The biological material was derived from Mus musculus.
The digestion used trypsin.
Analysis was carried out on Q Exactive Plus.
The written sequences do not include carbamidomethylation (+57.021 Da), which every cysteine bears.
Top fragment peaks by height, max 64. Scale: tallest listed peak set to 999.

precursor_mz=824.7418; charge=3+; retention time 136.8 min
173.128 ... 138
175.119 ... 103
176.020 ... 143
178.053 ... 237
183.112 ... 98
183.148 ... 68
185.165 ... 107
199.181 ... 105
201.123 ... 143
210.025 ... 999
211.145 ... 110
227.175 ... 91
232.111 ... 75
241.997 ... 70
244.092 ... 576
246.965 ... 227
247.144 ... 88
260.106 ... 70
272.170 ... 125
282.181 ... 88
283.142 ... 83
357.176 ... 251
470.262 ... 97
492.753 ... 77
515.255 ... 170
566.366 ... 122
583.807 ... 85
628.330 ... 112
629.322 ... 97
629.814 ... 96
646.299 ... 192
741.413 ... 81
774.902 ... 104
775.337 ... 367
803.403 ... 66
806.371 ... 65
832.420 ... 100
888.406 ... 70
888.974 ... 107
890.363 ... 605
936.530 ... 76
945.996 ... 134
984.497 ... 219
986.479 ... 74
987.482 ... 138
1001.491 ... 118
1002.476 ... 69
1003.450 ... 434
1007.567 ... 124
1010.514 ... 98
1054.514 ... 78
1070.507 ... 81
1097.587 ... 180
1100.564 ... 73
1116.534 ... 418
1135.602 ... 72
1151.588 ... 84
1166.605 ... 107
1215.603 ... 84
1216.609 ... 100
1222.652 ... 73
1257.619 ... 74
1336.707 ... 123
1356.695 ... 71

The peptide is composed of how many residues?
21 residues long.

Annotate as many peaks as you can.
int(II-CO) 199.181 | int(II) 227.175 | int(CV-CO) 232.111 | b2 244.092 | int(CV) 260.106 | y2 272.170 | b3 357.176 | b4 470.262 | b9(2+) 492.753 | y4 515.255 | b11(2+) 629.322 | y5 646.299 | y6 775.337 | y7 890.363 | b9 984.497 | y8 1003.450 | b10 1097.587 | y9 1116.534 | y10 1215.603 | y10 13C 1216.609 | b11 1257.619 | b12 1356.695

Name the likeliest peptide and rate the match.
DQIIEKDAALCVLIDEMNERP [confident, 99%]

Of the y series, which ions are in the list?
y2, y4, y5, y6, y7, y8, y9 and y10.

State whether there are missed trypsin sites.
The count is 1, after K6.

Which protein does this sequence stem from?
Mediator of RNA polymerase II transcription subunit 7 (Med7, Q9CZB6), residues 213 to 233.